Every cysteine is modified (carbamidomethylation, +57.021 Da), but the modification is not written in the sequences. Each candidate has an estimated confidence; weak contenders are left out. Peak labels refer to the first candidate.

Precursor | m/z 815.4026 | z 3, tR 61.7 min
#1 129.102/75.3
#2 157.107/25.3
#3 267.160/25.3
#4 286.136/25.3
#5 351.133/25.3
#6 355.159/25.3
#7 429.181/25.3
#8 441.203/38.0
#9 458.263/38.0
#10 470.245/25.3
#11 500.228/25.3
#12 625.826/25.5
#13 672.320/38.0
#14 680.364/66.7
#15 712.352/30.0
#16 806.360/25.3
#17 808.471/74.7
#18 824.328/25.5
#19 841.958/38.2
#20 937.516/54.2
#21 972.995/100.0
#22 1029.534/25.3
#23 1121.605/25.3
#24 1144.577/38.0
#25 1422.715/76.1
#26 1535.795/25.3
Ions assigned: 680.364 is y6 | 808.471 is y7 | 937.516 is y8 | 1121.605 is y10 | 625.826 is y11^2+ | 1422.715 is y13 | 1535.795 is y14 | 972.995 is y17^2+ | 1029.534 is y18^2+ | 500.228 is b5 | 129.102 is a2
Proposed peptide: GVDDLDFFIGDEAIEKPTYATK
Estimated confidence: 0.90
Formula: C111H166N24O38 | Calculated mass: 2443.1795 Da | Precursor error: +2.7 ppm | Intensity explained: 56% | Cleavages seen: 9 of 21 | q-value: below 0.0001 | Neutral mass: 2443.186 Da

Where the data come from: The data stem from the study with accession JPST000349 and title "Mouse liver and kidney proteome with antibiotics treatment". Sample origin: Mus musculus. The sample: material: kidney. Proteins were subjected to digestion with trypsin. The spectra were recorded on TripleTOF 5600.